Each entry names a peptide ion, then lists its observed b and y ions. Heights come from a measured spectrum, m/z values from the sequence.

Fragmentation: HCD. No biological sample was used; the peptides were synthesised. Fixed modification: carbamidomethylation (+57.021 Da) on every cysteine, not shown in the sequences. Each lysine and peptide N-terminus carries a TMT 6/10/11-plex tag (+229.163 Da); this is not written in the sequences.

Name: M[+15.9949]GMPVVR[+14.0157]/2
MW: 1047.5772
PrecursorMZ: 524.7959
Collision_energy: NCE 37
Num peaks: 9
189.1346 100 y1
288.2030 39 y2
377.2056 4 b1
434.2271 3 b2
484.3242 12 y4
565.2676 17 b3
615.3647 3 y5
672.3862 37 y6
860.4572 6 b6

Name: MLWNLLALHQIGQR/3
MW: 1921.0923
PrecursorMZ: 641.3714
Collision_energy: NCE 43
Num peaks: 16
175.1190 29 y1
360.1990 11 y3
361.2107 31 b1
369.7039 10 y6^2
473.2831 21 y4
474.2948 64 b2
601.3416 37 y5
660.3741 33 b3
661.3862 10 b9^2
738.4006 33 y6
774.4170 100 b4
851.4846 12 y7
887.5010 44 b5
922.5217 26 y8
1000.5851 16 b6
1035.6058 12 y9

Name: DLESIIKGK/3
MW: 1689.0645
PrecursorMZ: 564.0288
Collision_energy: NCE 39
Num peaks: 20
345.1971 100 b1
376.2757 20 y1
395.7812 29 y3^2
433.2972 81 y2
452.3232 40 y4^2
458.2812 29 b2
508.8653 19 y5^2
552.3813 69 y6^2
587.3238 51 b3
616.9026 34 y7^2
629.3946 31 b7^2
657.9053 8 b8^2
673.4446 59 y8^2
674.3558 40 b4
787.4399 30 b5
790.5551 20 y3
900.5240 16 b6
903.6392 11 y4
1016.7232 2 y5
1103.7552 3 y6

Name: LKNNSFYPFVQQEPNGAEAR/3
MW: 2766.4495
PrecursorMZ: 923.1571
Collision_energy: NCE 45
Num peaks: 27
175.1190 43 y1
246.1561 44 y2
343.2543 21 b1
350.7597 5 b2^2
375.1987 7 y3
407.7812 15 b3^2
446.2358 5 y4
464.8026 68 b4^2
486.2307 5 y9^2
503.2572 15 y5
508.3187 100 b5^2
581.8528 60 b6^2
617.3002 8 y6
663.3845 30 b7^2
700.5121 10 b2
714.3529 92 y7
785.4451 4 b9^2
814.5551 12 b3
928.5980 21 b4
971.4541 12 y9
1015.6301 18 b5
1099.5127 14 y10
1162.6985 15 b6
1198.5811 13 y11
1325.7618 5 b7
1345.6495 7 y12
1442.7023 19 y13

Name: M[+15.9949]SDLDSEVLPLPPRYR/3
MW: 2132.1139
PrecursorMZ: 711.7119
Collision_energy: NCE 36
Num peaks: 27
175.1190 20 y1
338.1823 5 y2
344.6981 39 y5^2
377.2056 2 b1
401.2401 2 y6^2
449.7665 50 y7^2
506.3085 18 y8^2
555.8428 16 y9^2
579.2646 11 b3
591.3362 7 y4
620.3641 5 y10^2
663.8801 43 y11^2
688.3889 52 y5
692.3486 7 b4
721.3936 2 y12^2
777.9355 20 y13^2
801.4730 9 y6
807.3756 18 b5
835.4490 14 y14^2
878.9650 14 y15^2
894.4076 9 b6
898.5258 100 y7
1011.6098 11 y8
1023.4502 48 b7
1110.6782 5 y9
1122.5187 23 b8
1235.6027 7 b9

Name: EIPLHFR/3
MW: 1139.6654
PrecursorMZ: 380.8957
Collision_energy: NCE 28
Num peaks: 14
175.1190 12 y1
230.1268 39 y3^2
286.6688 1 y4^2
322.1874 34 y2
335.1952 12 y5^2
359.2128 35 b1
391.7372 1 y6^2
410.2499 2 b5^2
459.2463 69 y3
472.2969 100 b2
569.3496 4 b3
572.3303 13 y4
669.3831 7 y5
682.4337 11 b4

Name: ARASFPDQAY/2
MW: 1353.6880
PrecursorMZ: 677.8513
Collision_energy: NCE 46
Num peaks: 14
182.0812 45 y1
253.1183 10 y2
301.2073 34 b1
381.7266 10 b5^2
430.2530 17 b6^2
457.3084 10 b2
487.7665 100 b7^2
528.3455 18 b3
551.7958 5 b8^2
615.3776 14 b4
762.4460 18 b5
859.4988 7 b6
974.5257 56 b7
1102.5842 5 b8

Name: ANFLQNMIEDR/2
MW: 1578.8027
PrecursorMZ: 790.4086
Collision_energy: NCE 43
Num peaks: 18
175.1190 100 y1
290.1459 40 y2
301.2073 33 b1
415.2502 45 b2
419.1885 7 y3
532.2725 5 y4
562.3187 59 b3
663.3130 6 y5
675.4027 31 b4
777.3560 5 y6
803.4613 20 b5
905.4146 4 y7
917.5042 22 b6
1018.4986 6 y8
1048.5447 5 b7
1165.5670 3 y9
1279.6100 3 y10
1405.6984 2 b10